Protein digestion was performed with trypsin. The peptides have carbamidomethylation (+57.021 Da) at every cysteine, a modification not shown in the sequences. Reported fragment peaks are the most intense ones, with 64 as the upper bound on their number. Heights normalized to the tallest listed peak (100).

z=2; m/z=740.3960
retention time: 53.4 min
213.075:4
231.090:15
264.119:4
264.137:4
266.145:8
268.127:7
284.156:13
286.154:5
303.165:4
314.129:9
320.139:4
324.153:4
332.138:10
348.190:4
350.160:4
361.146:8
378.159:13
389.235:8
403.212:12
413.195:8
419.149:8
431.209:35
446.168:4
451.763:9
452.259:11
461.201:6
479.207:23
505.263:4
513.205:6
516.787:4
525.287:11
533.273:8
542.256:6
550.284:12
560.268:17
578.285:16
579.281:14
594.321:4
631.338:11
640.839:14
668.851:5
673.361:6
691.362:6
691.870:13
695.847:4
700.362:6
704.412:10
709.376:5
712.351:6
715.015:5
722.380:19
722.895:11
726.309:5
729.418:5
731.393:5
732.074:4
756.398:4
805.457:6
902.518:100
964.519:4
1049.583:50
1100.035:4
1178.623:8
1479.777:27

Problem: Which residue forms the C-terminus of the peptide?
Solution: That is lysine (K).

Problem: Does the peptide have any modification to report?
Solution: None.

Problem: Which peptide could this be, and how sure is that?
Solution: VTTEFPTTTLLEK (firm, 99%)

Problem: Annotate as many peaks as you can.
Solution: 902.518 y8, 1049.583 y9, 431.209 b4, 1479.777 precursor, 560.268 b5-H2O, 578.285 b5, 284.156 b3-H2O, 550.284 a5, 525.287 y9++, 631.338 y11-H2O++, 704.412 y6, 451.763 y8++, 413.195 b4-H2O, 1178.623 y10, 389.235 y3, 805.457 y7, 731.393 precursor-H2O++, 516.787 y9-NH3++

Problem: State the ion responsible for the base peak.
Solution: m/z 902.518 corresponds to y8, i.e. the last 8 residues (PTTTLLEK), charge 1+.

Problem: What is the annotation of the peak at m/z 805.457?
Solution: Ion: y7. m/z: 805.457. Corresponds to the last 7 residues (TTTLLEK), charge 1+.

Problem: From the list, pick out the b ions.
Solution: b4 and b5.

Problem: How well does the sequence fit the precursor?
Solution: Theoretical m/z = 740.4007, thus error = -6.3 ppm.